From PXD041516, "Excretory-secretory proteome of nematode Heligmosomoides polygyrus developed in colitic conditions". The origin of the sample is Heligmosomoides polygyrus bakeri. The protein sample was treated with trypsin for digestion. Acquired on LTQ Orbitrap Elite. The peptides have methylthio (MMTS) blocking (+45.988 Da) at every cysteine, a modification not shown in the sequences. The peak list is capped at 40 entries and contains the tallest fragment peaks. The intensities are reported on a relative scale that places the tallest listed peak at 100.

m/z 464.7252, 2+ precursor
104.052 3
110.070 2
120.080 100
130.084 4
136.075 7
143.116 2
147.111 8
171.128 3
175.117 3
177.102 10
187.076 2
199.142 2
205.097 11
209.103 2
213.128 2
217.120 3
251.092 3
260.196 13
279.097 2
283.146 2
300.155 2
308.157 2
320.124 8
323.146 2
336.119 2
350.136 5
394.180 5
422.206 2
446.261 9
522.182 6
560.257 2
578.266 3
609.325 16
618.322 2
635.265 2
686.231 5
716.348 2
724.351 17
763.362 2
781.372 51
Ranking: {"FGDYGEIK": 0.99}
PTMs: none; Elemental formula: C43H61N9O14; Calculated mass: 927.4338 Da; Matched intensity: 81%; Cleavages seen: 6 of 7; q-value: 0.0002; Source protein: RNA-binding protein 8A (HPBE_LOCUS8312, A0A183FLW8); Residues: 57-64; Measured neutral mass: 927.436 Da; Stretches of unproven order: G5-E6
Assignments:
120.08 → imm. F
781.37 → y7
724.35 → y6
609.33 → y5
260.20 → y2
205.10 → b2
177.10 → a2
446.26 → y4
147.11 → y1
320.12 → b3
136.08 → imm. Y
350.14 → internal YGE
130.08 → y1-NH3
763.36 → y7-H2O
336.12 → internal GDY
300.16 → internal GEI
279.10 → internal DY